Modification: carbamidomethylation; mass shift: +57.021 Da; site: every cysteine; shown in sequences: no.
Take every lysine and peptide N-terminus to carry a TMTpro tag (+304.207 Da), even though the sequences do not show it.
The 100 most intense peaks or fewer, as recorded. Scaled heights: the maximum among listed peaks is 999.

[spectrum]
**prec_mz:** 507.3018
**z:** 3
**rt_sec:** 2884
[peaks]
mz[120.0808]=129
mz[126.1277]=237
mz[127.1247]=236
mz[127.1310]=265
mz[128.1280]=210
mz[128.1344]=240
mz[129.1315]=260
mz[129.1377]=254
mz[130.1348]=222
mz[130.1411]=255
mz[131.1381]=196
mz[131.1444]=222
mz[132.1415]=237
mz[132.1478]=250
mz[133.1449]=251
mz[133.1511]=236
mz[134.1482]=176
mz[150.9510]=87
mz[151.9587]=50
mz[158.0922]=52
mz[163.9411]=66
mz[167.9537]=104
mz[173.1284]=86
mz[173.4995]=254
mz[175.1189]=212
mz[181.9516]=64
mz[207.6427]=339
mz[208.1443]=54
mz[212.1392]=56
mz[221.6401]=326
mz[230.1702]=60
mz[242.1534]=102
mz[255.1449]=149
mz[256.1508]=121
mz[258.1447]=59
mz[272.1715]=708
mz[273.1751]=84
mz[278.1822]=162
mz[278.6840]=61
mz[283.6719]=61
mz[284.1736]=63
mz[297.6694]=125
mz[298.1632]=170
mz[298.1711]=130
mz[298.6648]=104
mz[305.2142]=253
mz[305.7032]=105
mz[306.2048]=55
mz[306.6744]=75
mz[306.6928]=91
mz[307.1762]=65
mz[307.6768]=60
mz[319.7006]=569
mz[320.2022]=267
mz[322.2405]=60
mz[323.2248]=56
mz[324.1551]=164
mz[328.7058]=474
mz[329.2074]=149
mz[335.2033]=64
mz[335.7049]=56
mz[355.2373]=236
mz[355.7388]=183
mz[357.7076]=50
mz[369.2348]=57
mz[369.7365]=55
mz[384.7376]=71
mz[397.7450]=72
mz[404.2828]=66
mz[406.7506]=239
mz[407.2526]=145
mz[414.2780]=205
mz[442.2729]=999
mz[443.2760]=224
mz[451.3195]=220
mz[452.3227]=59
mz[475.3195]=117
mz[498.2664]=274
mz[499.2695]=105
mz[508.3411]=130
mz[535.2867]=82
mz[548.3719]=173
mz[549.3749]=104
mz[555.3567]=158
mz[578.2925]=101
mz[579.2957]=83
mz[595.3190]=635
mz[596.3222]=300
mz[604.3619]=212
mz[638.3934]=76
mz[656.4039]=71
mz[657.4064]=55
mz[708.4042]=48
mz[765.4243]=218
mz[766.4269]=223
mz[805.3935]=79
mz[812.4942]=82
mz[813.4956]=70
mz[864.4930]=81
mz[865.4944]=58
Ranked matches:
- HLTVGLPPEPR: very high, 99%
Modifications: only the fixed ones
Molecular formula: C63[13C]7H115N17[15N]2O18
Calculated mass: 1518.8843 Da
Intensity explained: 71%
Labelled peaks: 126.1277 -> reporter ion, 127.1247 -> reporter ion, 127.1310 -> reporter ion, 128.1280 -> reporter ion, 128.1344 -> reporter ion, 129.1315 -> reporter ion, 129.1377 -> reporter ion, 130.1348 -> reporter ion, 130.1411 -> reporter ion, 131.1381 -> reporter ion, 131.1444 -> reporter ion, 132.1415 -> reporter ion, 132.1478 -> reporter ion, 133.1449 -> reporter ion, 133.1511 -> reporter ion, 134.1482 -> reporter ion, 158.0922 -> y1-NH3+, 175.1189 -> y1+, 221.6401 -> b1++, 255.1449 -> y2-NH3+, 258.1447 -> int TVG, 272.1715 -> y2+, 273.1751 -> y2+ M+1, 278.1822 -> b2++, 278.6840 -> b2++ M+1, 298.1632 -> y5++, 298.6648 -> y5++ M+1, 305.2142 -> intact tag, 319.7006 -> b3-H2O++, 320.2022 -> b3-H2O++ M+1, 324.1551 -> int PPE, 328.7058 -> b3++, 329.2074 -> b3++ M+1, 369.2348 -> b4-H2O++, 397.7450 -> b5-H2O++, 406.7506 -> b5++, 407.2526 -> b5++ M+1, 414.2780 -> a1+, 442.2729 -> b1+, 443.2760 -> b1+ M+1, 498.2664 -> y4+, 499.2695 -> y4+ M+1, 555.3567 -> b2+, 578.2925 -> y5-NH3+, 595.3190 -> y5+, 596.3222 -> y5+ M+1, 638.3934 -> b3-H2O+, 656.4039 -> b3+, 657.4064 -> b3+ M+1, 708.4042 -> y6+, 765.4243 -> y7+, 812.4942 -> b5+, 813.4956 -> b5+ M+1, 864.4930 -> y8+, 865.4944 -> y8+ M+1

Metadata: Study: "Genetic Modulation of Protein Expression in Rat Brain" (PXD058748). The sample was prepared from Rattus norvegicus. The sample: material: whole brain. Proteolysis was carried out with trypsin. Run on Orbitrap Fusion, fragmented with HCD.